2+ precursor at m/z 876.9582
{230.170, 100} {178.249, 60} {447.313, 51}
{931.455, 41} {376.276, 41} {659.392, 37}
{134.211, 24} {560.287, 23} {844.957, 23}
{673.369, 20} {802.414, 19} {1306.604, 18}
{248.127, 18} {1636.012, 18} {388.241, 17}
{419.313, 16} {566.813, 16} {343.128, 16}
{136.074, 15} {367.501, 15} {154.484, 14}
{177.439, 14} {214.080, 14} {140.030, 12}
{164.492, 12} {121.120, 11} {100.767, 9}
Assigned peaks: y_1 +K[TMT6plex] = 376.28, y_2 +A = 447.31, y_4 +PD = 659.39, b_4 = 560.29, b_5 +L = 673.37, b_6 +E = 802.41, b_7 +E = 931.46, b_10 +YPD = 1306.60, a_2 = 388.24, immonium Y = 136.07, cleaved tag = 230.17
Interpretation: [TMT6plex]-GESGLEEYPDAK[TMT6plex]
Probability: 0.99
Other possibilities: none
Mods: a TMT 6/10/11-plex tag on the N-terminus and a TMT 6/10/11-plex tag on K12
Theoretical neutral mass: 1751.8983 Da
Precursor mass error: +2.0 ppm
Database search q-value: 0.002
Protein: Uncharacterized protein KIAA0232 (KIAA0232, Q92628)
Protein positions: 1311-1322
Neutral mass: 1751.902 Da
Stretches of unproven order: G1-G4, P9-D10

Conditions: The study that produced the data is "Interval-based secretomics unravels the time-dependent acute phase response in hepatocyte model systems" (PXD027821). Sample from Homo sapiens. The sample: material: secretome (cell culture supernatant). Protease: trypsin. Instrument of acquisition: Q Exactive.